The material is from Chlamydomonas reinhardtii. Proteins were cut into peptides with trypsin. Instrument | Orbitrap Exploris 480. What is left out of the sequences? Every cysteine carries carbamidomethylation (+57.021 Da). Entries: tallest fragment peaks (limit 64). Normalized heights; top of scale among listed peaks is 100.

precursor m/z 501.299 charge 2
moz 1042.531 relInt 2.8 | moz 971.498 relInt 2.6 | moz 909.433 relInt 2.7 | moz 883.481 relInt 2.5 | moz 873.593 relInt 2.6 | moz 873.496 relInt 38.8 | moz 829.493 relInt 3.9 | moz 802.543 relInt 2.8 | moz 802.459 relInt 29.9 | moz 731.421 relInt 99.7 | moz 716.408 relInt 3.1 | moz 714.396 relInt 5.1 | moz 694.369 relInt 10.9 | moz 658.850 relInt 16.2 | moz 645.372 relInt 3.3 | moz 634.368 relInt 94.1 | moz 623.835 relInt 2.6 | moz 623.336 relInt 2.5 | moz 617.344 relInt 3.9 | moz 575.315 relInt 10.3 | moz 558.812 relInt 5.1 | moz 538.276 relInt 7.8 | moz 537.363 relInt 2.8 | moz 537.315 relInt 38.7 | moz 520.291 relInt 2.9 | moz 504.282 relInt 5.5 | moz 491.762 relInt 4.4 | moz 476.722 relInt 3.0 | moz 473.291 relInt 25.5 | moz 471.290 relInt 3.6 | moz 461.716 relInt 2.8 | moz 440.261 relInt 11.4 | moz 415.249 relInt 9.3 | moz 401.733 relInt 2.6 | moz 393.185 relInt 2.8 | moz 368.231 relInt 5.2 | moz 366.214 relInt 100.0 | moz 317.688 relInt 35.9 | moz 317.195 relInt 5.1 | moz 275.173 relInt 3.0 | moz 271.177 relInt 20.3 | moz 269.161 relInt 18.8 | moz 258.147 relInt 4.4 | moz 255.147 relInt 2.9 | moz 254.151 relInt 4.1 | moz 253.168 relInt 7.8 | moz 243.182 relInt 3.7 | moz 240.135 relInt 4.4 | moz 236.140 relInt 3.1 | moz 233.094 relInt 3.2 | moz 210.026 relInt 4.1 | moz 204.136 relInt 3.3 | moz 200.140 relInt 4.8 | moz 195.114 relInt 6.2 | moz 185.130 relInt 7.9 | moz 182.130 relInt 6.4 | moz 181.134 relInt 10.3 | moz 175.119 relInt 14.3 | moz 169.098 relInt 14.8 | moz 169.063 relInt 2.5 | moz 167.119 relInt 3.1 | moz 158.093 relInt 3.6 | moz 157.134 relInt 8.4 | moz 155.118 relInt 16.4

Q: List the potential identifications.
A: KAAPPPPPAR
Posterior probability: 99%

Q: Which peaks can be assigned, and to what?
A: y7^2 at 366.214; y7 at 731.421; y6 at 634.368; y9 at 873.496; y5 at 537.315; y6^2 at 317.688; y8 at 802.459; b3 at 271.177; y5^2 at 269.161; int AP at 169.098; y1 at 175.119; y4 at 440.261; b3-H2O at 253.168; b2-H2O at 182.130; int PP at 195.114; b4 at 368.231; y7-NH3 at 714.396; b2 at 200.140; int AAP at 240.135; b3-NH3 at 254.151; y6-NH3 at 617.344; a3 at 243.182; y1-NH3 at 158.093; int PP-CO at 167.119; y5-NH3 at 520.291; y8^2 at 401.733

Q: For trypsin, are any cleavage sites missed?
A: It contains 1, located after K1.

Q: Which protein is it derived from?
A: Uncharacterized protein (CHLRE_02g081250v5, A0A2K3E0L8), residues 702 to 711.